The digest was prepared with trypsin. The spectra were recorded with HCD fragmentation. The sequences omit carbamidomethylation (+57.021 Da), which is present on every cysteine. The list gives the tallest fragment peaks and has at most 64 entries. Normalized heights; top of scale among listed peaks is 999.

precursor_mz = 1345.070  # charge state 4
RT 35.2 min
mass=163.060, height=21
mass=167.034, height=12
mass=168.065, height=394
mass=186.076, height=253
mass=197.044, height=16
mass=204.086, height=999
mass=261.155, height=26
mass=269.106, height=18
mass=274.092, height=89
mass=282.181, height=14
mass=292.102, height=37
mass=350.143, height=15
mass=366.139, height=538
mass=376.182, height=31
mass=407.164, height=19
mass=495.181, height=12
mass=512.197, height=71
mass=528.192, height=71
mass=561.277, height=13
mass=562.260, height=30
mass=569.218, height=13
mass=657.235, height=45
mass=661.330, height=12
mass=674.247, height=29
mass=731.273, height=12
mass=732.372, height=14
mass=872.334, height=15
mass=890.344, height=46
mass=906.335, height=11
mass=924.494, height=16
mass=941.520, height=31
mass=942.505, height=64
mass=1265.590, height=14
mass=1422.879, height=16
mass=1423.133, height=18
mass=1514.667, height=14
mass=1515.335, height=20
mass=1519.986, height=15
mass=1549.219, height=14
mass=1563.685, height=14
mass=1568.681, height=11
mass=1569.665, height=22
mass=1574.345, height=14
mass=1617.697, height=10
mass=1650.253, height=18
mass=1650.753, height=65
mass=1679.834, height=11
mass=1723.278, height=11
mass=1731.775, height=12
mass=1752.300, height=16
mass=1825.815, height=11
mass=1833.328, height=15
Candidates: unassigned